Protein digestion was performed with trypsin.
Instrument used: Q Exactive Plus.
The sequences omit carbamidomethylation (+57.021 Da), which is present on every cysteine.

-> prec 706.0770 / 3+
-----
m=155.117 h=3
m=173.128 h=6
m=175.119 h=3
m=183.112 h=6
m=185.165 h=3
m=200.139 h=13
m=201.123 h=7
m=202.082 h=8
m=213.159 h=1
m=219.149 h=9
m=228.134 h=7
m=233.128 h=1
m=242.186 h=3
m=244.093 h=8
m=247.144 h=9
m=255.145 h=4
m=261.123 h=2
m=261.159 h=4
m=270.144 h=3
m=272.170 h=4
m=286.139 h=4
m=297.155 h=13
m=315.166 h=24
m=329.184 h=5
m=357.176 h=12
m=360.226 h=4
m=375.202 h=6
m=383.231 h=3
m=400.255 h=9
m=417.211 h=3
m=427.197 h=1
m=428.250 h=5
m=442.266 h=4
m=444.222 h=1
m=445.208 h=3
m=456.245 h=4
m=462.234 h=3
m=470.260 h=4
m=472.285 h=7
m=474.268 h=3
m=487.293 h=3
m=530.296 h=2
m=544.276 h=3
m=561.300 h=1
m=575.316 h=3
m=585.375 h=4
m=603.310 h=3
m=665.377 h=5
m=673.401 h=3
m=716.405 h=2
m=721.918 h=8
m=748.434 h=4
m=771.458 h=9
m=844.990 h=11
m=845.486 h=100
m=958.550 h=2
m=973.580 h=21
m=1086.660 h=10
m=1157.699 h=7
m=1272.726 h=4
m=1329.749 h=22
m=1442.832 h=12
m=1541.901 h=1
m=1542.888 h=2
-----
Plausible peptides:
- LSNIFVIGDALKPYISLPR (0.99)
Precursor mass error: -0.0 ppm
Explained intensity: 86%
Backbone bonds with an ion: 16 of 18
Protein: 40S ribosomal protein S4 (PBANKA_0941500, A0A509AQH1)
Protein positions: 222-240
Order not shown by the fragments: L1-S2, S16-L17
What each peak is: 845.486 [y7] | 315.166 [b3] | 1329.749 [y12] | 973.580 [y8] | 297.155 [b3-H2O] | 1442.832 [y13] | 357.176 [int. IGDA] | 844.990 [y15^2] | 1086.660 [y9] | 219.149 [int. FV-CO] | 247.144 [int. FV] | 771.458 [y14^2] | 400.255 [a4] | 721.918 [y13^2] | 244.093 [int. GDA] | 202.082 [int. SN] | 1157.699 [y10] | 472.285 [y4] | 201.123 [b2] | 228.134 [y4-NH3^2] | 375.202 [int. NIF] | 173.128 [a2] | 183.112 [b2-H2O] | 665.377 [y12^2] | 428.250 [b4] | 272.170 [y2] | 261.159 [int. IF] | 585.375 [y5] | 1272.726 [y11] | 255.145 [y2-NH3] | 748.434 [y6] | 360.226 [int. IFV] | 286.139 [int. IGD] | 575.316 [b5] | 462.234 [int. SNIF] | 242.186 [int. LK] | 474.268 [int. NIFV] | 487.293 [y8^2] | 185.165 [int. VI-CO] | 175.119 [y1] | 261.123 [int. PY] | 958.550 [y17^2] | 213.159 [int. VI] | 233.128 [int. PY-CO] | 1541.901 [y14]